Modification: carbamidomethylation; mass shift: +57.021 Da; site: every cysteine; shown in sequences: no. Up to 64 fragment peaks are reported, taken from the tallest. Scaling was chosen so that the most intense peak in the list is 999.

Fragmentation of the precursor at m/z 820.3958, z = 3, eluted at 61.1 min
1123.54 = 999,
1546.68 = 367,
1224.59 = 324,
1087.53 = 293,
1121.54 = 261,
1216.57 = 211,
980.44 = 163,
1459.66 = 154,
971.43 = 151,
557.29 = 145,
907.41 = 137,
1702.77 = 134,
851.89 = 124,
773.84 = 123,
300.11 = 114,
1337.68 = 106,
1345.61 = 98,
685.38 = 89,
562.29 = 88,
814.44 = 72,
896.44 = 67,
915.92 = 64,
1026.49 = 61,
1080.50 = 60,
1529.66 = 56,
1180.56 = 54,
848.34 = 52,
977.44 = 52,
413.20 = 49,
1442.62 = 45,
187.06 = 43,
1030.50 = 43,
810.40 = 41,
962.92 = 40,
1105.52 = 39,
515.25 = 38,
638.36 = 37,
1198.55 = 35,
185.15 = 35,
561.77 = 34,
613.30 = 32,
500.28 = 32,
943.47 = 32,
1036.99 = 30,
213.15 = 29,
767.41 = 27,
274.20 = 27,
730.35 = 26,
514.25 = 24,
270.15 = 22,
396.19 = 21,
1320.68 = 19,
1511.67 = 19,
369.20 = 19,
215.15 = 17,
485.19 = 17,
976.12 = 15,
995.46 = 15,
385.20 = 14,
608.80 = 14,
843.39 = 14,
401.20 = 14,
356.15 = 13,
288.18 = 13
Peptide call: VLSSIEQK(+27.99)SNEEGSEEKGPEVR (highly likely, 90%)
Modifications: formylation on K8 | Calculated monoisotopic mass: 2458.1823 Da | Error: -6.8 ppm | Matched intensity: 49% | Backbone bonds with an ion: 15 of 21 | Organism: Homo sapiens
Fragment assignments: 270.15 (y5-H2O^2), 369.20 (b4-H2O), 500.28 (y4), 557.29 (y5), 608.80 (y11^2), 613.30 (b11-H2O^2), 773.84 (y14^2), 814.44 (y7), 843.39 (y15-NH3^2), 851.89 (y15^2), 907.41 (y16-NH3^2), 915.92 (y16^2), 943.47 (y8), 971.43 (y17-H2O^2), 980.44 (b18^2), 1030.50 (y9), 1036.99 (y18^2), 1080.50 (y19^2), 1087.53 (y10), 1180.56 (y21^2), 1198.55 (y11-H2O), 1216.57 (y11), 1345.61 (y12), 1442.62 (y13-NH3), 1459.66 (y13), 1529.66 (y14-NH3), 1546.68 (y14), 1702.77 (y15)

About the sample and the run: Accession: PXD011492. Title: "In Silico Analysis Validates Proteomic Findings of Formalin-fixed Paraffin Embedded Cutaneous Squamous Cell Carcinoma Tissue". This sample is of Homo sapiens origin. Experimental condition: material: skin tissue, formalin-fixed paraffin-embedded, laser-capture microdissected; clinical group: cutaneous squamous cell carcinoma tumor. Digestion was done with trypsin. Measured on LTQ Orbitrap.